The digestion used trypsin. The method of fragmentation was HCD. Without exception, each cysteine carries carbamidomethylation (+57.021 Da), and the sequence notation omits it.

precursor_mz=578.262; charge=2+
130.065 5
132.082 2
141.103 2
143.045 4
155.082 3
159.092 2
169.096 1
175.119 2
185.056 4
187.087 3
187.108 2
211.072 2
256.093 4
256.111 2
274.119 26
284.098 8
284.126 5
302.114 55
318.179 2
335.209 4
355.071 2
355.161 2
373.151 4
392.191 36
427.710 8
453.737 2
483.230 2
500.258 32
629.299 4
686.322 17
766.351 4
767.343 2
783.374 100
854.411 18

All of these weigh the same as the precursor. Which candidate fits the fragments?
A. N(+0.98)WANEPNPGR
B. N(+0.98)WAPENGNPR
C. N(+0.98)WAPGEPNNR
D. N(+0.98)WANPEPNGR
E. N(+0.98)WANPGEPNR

Option C. The b and y ion matches total 7 for A, 8 for B, 10 for C, 7 for D and 7 for E.

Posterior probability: 0.99
Peak identities: 783.374: y7, 302.114: b2, 392.191: y7 2+, 500.258: y4, 274.119: a2, 854.411: y8, 686.322: y6, 427.710: y8 2+, 284.126: internal-PGE, 373.151: b3, 629.299: y5, 766.351: y7-NH3, 155.082: internal-PG, 483.230: y4-NH3, 355.161: internal-APGE, 175.119: y1, 159.092: Imm-W, 141.103: internal-AP-CO, 169.096: internal-AP